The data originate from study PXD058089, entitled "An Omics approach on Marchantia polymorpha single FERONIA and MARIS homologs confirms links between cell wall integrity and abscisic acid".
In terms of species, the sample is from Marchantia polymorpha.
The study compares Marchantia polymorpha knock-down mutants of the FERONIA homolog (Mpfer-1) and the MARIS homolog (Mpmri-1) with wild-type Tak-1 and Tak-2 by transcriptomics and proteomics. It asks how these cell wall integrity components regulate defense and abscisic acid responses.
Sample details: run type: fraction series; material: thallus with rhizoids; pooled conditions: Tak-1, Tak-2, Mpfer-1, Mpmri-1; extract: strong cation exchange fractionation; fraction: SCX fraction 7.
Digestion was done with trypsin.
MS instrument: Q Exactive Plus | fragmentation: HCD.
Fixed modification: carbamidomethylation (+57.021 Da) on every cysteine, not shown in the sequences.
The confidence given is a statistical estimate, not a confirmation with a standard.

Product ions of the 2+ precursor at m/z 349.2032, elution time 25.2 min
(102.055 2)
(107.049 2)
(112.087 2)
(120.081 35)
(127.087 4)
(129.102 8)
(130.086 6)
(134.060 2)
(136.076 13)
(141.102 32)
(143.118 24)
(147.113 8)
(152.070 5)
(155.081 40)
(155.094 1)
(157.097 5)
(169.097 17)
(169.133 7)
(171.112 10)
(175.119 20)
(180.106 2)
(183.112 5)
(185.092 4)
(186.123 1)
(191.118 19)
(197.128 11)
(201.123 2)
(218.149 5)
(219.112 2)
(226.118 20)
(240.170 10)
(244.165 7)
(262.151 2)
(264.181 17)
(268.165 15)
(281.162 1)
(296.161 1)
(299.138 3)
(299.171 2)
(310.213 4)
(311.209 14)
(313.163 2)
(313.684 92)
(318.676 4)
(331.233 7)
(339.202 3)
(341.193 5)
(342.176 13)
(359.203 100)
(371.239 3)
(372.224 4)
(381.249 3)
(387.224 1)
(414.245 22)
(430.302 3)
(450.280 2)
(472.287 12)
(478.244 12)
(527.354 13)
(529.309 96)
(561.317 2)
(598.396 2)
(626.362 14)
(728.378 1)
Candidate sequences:
1. APGIPSR, 99%
PTMs: none; Elemental formula: C30H52N10O9; Calculated monoisotopic mass: 696.3919 Da; Mass error: -0.0 ppm; Explained intensity: 67%; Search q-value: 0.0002; Residues the ladder does not order: none
Peak assignments:
imm(R-17) 112.087
int(PG-28) 127.087
a2 141.102
int(GI-28) 143.118
int(PG) 155.081
int(PS-28) 157.097
b2 169.097
int(GI) 171.112
y1 175.119
int(PS) 185.092
b3 226.118
y2 262.151
int(PGI) 268.165
a4 311.209
y6^2 313.684
b4 339.202
y3-18 341.193
y3-17 342.176
y3 359.203
y4 472.287
y5 529.309
y6 626.362